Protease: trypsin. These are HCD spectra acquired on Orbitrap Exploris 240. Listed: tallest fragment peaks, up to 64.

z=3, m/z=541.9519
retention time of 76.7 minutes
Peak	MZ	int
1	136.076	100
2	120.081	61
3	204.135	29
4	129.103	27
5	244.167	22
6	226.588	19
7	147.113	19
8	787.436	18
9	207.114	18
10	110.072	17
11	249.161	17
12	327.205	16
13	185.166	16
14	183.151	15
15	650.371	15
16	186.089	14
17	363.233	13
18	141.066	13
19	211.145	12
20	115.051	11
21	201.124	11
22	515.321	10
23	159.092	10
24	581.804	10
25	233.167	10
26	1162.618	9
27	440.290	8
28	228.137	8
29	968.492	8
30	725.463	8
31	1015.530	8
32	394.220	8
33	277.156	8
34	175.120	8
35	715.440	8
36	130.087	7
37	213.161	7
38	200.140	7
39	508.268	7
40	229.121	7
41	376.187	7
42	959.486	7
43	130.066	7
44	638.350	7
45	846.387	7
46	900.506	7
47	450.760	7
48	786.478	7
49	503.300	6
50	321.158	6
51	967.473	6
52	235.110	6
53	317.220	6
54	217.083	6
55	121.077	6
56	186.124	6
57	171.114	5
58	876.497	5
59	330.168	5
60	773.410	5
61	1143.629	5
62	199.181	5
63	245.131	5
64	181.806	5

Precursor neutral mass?
Subtract 1.00728 from the m/z and multiply the result by 3: 1622.834 Da.

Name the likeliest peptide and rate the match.
#1 GGAYLFDIHFWIGK (confidence 99%)

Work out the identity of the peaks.
H immonium (110.072), b2 (115.051), F immonium (120.081), y1-H2O (129.103), y1-NH3 (130.087), Y immonium (136.076), y1 (147.113), W immonium (159.092), internal IG (171.114), b3 (186.089), y2-H2O (186.124), internal DI-CO (201.124), y2 (204.135), internal AY-CO (207.114), internal DI (229.121), internal AY (235.110), internal YL-CO (249.161), internal YL (277.156), y3 (317.220), internal LFD (376.187), y6++ (394.220), y7++ (450.760), y4 (503.300), y8++ (508.268), y9++ (581.804), y10++ (638.350), y5 (650.371), y6 (787.436), y7 (900.506), y8 (1015.530), y9 (1162.618)
Likely also present: LVNLVEIDPLASIPK, 3+, precursor 540.99. Ions: b2 (213.161), y2 (244.167), b3 (327.205), b4 (440.290), y5 (515.321), y7 (725.463)